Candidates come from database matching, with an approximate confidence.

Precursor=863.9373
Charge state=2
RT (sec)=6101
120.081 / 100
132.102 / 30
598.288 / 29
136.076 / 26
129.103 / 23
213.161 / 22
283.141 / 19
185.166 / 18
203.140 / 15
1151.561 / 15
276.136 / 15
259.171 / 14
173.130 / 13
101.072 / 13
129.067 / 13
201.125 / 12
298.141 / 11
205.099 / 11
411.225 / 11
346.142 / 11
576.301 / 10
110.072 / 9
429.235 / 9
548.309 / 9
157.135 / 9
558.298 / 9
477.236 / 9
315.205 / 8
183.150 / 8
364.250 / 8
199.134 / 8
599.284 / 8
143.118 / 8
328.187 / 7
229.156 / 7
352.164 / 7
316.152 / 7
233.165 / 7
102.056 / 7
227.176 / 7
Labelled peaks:
132.102 → y_1
203.140 → y_2
1151.561 → y_11
213.161 → b_2
328.187 → b_3
429.235 → b_4
576.301 → b_5
411.225 → b_4-H2O
558.298 → b_5-H2O
185.166 → a_2
548.309 → a_5
129.067 → int. GA
173.130 → int. SI-CO
201.125 → int. SI
205.099 → int. FG
276.136 → int. FGA
283.141 → int. PGQ
298.141 → int. VDT-H2O
316.152 → int. VDT
352.164 → int. FFG
598.288 → int. PGQSID
101.072 → immonium Q
120.081 → immonium F
Assignment: LVDTFPGQSIDFFGAL
Confidence: 0.90
PTMs: none
Molecular formula: C82H119N17O24
Error: -0.8 ppm
Precursor neutral mass: 1725.860 Da
Termini: one end was not made by the enzyme
Order taken from the database: L1-V2, P6-G14

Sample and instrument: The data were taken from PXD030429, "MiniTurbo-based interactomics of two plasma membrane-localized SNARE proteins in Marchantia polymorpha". The biological source of the sample is Marchantia polymorpha. The digesting enzyme was trypsin. Instrument: Q Exactive (fragmentation by HCD).